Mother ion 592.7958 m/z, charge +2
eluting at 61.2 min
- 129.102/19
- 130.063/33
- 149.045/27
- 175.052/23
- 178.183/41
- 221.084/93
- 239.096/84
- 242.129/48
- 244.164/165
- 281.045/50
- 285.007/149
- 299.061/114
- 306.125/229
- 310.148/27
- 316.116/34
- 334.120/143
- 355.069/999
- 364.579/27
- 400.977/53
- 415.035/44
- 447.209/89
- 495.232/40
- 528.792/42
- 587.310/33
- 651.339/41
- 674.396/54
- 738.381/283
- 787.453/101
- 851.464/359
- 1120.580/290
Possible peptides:
  M[Oxidation]WISFM[Oxidation]IPK (prob. 90%)
Modifications: oxidation on M1 and oxidation on M6 | Monoisotopic mass: 1183.5770 Da | Mass error: +0.1 ppm | Explained intensity: 32% | Measured neutral mass: 1183.577 Da
Ion assignments: y1-H2O 129.102, y2 244.164, a2 306.125, b2 334.120, y6 738.381, y7 851.464

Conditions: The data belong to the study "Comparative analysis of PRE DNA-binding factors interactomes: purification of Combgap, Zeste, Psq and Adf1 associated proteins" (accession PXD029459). The specimen is from Drosophila melanogaster. Experimental condition: strain: S2 cells; material: nuclear extract; extract: immunoprecipitation eluate. Enzyme used for proteolysis: trypsin. For these measurements the instrument was Orbitrap Fusion Lumos.